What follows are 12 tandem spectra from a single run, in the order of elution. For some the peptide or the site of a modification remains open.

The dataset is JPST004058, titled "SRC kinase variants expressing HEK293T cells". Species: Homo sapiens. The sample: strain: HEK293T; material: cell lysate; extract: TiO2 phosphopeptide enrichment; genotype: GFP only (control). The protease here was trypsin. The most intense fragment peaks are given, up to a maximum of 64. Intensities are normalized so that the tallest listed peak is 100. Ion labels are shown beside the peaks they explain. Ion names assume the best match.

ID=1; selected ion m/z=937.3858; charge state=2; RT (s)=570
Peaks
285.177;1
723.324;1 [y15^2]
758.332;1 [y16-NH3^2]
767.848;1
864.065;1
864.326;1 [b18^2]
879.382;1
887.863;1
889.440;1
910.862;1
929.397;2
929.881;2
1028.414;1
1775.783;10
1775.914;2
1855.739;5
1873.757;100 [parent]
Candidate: S[+79.9663]SSSTGSEVGGQSTGSNHK
ID confidence: 10%
Alternative assignments: SSSSTGSEVGGQSTGS[+79.9663]NHK, probability 10%; SSSSTGSEVGGQS[+79.9663]TGSNHK, probability 10%; SSSS[+79.9663]TGSEVGGQSTGSNHK, probability 5%
Observed mass: 1872.757 Da

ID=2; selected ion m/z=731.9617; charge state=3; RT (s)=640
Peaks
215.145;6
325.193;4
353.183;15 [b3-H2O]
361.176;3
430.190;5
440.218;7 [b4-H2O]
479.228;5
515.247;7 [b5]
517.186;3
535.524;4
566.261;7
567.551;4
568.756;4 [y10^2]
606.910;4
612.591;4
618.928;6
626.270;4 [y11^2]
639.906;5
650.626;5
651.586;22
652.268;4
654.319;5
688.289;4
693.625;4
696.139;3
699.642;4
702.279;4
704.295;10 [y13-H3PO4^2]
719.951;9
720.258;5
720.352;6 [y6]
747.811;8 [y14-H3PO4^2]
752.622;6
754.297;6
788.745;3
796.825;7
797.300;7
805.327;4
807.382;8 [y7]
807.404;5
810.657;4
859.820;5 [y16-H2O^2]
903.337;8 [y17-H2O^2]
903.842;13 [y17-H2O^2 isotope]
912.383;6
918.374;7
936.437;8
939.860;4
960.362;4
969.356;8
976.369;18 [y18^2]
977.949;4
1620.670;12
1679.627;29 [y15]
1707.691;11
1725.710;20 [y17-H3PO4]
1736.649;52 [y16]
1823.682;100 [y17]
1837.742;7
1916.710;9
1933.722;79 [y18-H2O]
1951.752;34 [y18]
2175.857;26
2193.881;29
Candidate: EIQSGSSS[+79.9663]SDAEESSEDNKK
ID confidence: 50%
Alternative assignments: EIQSGSSSS[+79.9663]DAEESSEDNKK, probability 45%
Observed mass: 2192.863 Da

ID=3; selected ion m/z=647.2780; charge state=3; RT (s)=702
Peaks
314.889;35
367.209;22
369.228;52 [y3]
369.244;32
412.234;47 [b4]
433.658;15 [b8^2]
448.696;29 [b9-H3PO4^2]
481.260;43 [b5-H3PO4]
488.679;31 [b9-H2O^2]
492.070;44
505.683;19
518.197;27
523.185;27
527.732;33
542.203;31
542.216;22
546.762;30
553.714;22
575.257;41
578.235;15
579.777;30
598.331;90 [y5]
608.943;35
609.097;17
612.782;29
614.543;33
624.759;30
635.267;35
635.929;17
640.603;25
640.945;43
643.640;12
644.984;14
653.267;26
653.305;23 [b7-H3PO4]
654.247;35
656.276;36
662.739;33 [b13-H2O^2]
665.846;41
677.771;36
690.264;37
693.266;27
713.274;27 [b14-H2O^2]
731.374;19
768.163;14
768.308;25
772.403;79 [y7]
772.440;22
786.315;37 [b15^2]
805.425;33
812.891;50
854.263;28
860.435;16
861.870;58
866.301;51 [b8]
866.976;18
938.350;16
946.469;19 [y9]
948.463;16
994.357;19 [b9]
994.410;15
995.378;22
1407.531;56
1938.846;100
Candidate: RAPSS[+79.9663]GDDQSSSSTQPPR
ID confidence: 80%
Alternative assignments: RAPS[+79.9663]SGDDQSSSSTQPPR, probability 10%
Observed mass: 1938.812 Da

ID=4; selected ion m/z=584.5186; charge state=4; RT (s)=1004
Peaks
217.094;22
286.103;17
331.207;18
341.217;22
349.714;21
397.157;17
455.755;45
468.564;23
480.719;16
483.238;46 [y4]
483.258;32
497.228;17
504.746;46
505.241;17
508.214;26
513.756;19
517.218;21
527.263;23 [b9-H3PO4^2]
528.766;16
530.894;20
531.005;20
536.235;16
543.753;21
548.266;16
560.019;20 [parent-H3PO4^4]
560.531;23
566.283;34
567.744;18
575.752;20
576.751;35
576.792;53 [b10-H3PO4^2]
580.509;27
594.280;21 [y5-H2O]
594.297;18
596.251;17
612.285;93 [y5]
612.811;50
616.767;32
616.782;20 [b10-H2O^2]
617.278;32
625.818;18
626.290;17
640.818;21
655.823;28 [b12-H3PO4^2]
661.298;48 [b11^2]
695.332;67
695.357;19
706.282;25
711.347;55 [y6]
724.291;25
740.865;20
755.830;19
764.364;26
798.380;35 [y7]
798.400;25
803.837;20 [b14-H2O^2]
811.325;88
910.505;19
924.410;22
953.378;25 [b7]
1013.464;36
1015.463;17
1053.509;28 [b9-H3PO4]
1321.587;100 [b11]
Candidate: RNS[+79.9663]RTEEPTVASESVENGHR
ID confidence: 50%
Alternative assignments: RNSRT[+79.9663]EEPTVASESVENGHR, probability 35%
Observed mass: 2334.045 Da

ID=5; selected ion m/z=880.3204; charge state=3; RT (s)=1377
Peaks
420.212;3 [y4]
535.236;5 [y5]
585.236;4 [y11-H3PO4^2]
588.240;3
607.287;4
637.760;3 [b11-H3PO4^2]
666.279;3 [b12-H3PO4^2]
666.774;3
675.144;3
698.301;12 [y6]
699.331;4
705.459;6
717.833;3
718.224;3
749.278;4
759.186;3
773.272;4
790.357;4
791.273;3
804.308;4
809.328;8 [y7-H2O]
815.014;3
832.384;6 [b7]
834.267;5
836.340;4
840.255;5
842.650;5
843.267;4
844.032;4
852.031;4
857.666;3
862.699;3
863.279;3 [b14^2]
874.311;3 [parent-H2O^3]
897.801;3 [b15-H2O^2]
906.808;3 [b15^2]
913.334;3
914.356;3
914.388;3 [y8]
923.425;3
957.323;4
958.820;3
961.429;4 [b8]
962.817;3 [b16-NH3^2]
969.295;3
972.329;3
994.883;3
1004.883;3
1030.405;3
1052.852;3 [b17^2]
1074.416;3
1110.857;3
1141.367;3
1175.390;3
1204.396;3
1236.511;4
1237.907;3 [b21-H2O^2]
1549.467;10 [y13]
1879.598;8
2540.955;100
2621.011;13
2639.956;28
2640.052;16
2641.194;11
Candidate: KETWDTAEEDS[+79.9663]GT[+79.9663]DSEYDESGK
ID confidence: 85%
Alternative assignments: KETWDTAEEDS[+79.9663]GTDS[+79.9663]EYDESGK, probability 5%
Precursor error: +9.0 ppm; Observed mass: 2637.939 Da

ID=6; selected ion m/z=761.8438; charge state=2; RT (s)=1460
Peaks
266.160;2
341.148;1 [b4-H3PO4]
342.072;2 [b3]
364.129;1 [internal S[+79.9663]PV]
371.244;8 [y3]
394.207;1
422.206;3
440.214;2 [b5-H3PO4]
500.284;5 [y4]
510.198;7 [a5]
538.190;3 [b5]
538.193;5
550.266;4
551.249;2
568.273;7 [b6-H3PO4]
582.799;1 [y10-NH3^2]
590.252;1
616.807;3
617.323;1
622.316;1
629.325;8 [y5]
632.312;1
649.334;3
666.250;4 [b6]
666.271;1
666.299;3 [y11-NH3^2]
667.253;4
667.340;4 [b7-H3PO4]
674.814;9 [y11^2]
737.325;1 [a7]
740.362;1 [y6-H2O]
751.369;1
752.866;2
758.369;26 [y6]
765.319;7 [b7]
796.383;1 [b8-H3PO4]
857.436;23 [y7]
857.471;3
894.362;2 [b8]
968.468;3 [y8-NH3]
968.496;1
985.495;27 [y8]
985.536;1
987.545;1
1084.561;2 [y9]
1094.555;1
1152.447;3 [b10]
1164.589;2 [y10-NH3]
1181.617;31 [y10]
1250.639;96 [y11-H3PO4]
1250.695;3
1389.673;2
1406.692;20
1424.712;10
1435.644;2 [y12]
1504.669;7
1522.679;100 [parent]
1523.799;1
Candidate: SSS[+79.9663]PVQVEEEPVR
ID confidence: 95%
Precursor error: +1.2 ppm; Observed mass: 1521.673 Da

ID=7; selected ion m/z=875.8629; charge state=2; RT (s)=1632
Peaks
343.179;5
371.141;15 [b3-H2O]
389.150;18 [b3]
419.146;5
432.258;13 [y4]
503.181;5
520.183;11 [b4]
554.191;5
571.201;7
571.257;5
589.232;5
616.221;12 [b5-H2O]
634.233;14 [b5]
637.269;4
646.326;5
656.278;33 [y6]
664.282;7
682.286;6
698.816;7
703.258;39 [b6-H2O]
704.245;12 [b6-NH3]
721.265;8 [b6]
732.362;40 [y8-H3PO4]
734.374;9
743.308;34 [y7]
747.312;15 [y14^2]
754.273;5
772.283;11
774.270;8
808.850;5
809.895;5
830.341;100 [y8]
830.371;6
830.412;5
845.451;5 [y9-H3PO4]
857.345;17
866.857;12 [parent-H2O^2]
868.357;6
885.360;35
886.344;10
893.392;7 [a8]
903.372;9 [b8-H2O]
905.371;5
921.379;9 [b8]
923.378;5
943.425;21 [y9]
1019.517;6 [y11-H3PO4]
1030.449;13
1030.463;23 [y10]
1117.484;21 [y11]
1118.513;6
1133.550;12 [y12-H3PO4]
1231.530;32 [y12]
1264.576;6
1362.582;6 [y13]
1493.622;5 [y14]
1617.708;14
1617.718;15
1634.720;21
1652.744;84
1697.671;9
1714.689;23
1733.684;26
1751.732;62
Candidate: EQMMNSSISSGS[+79.9663]GSLR
ID confidence: 90%
Alternative assignments: EQMMNSSISSGSGS[+79.9663]LR, probability 5%
Precursor error: +2.8 ppm; Observed mass: 1749.711 Da

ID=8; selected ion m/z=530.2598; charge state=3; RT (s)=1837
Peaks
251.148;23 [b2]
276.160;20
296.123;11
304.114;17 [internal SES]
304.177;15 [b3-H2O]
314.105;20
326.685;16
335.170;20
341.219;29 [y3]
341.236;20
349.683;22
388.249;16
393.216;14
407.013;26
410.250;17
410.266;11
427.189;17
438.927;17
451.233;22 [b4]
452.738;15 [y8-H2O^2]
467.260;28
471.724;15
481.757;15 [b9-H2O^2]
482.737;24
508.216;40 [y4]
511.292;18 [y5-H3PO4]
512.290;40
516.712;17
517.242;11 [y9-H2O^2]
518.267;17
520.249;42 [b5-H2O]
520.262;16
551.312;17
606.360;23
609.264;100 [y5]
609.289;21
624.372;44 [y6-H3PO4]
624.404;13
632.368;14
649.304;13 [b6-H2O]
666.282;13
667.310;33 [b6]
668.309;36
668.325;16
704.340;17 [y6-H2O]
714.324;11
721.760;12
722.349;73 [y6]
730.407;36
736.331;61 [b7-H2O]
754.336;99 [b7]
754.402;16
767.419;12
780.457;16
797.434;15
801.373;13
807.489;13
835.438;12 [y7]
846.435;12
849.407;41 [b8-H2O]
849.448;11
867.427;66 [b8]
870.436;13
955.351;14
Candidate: HLAESESLLTS[+79.9663]PPK
ID confidence: 98%
Precursor error: +1.9 ppm; Observed mass: 1587.758 Da

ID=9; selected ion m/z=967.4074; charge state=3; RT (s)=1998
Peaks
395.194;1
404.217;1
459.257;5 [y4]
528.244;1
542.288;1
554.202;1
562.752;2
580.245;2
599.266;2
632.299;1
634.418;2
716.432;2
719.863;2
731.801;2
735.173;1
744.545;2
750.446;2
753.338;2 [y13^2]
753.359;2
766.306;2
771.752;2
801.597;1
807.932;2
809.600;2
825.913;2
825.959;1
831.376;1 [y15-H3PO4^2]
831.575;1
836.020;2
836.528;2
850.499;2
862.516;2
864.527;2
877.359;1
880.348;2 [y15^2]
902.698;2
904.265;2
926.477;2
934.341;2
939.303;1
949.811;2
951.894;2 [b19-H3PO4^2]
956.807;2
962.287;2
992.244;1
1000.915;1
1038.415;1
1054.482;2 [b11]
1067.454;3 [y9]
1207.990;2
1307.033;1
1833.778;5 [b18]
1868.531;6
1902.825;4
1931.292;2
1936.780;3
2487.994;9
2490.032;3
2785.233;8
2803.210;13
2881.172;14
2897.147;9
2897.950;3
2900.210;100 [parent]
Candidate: SHSESASPSALSSS[+79.9663]PNNLS[+79.9663]PTGWSQPK
ID confidence: 40%
Alternative assignments: SHSESASPSALSS[+79.9663]SPNNLS[+79.9663]PTGWSQPK, probability 10%
Observed mass: 2899.200 Da

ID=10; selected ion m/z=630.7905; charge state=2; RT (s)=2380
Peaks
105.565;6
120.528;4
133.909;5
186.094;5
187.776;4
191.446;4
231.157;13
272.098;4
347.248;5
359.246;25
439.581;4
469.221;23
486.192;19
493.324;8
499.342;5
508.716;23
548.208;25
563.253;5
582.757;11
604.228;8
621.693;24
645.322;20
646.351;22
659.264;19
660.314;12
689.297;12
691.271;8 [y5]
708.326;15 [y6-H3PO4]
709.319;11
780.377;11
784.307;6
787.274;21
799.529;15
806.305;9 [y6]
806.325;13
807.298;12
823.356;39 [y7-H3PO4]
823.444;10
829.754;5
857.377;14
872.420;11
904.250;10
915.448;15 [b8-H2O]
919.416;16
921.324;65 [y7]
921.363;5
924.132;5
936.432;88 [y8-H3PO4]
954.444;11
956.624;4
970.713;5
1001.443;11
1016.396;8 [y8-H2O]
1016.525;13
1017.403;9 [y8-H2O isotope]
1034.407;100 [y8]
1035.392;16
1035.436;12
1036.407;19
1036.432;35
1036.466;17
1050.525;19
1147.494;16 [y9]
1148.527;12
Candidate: LLLDDSFET[+79.9663]K
ID confidence: 95%
Precursor error: -1.7 ppm; Observed mass: 1259.566 Da

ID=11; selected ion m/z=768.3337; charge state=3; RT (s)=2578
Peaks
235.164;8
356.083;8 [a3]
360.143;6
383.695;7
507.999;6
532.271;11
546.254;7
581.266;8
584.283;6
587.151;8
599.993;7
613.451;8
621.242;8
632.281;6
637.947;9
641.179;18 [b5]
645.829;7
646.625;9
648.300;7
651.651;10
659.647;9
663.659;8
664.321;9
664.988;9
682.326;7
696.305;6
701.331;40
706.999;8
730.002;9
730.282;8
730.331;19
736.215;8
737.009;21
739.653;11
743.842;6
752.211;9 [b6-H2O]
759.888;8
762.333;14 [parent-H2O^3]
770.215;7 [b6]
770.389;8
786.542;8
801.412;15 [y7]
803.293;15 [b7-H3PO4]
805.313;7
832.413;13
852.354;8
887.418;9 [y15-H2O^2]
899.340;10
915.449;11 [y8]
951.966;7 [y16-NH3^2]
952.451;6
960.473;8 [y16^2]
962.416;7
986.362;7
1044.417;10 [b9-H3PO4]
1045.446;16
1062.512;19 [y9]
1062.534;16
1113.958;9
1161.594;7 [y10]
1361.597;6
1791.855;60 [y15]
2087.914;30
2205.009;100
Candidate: S[+79.9663]ESQEEMLQVFNVETHTSK
ID confidence: 75%
Alternative assignments: SES[+79.9663]QEEMLQVFNVETHTSK, probability 20%
Observed mass: 2301.979 Da

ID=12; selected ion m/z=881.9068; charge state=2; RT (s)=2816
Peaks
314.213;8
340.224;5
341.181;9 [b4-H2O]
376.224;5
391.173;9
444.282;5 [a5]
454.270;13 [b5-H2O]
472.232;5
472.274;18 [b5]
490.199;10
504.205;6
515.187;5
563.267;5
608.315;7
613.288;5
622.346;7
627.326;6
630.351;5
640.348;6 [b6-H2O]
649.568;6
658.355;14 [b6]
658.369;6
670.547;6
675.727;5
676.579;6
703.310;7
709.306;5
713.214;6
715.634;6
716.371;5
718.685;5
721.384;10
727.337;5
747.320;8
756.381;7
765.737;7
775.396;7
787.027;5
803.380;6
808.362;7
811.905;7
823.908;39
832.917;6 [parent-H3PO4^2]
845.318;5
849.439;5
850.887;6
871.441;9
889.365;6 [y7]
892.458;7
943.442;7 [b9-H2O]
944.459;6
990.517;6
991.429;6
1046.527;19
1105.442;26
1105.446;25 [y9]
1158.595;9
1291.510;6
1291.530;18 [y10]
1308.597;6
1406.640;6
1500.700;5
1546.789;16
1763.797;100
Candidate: TGLSLWDTSPSY[+79.9663]IDK
ID confidence: 30%
Alternative assignments: TGLSLWDTS[+79.9663]PSYIDK, probability 20%; TGLSLWDTSPS[+79.9663]YIDK, probability 5%
Observed mass: 1761.799 Da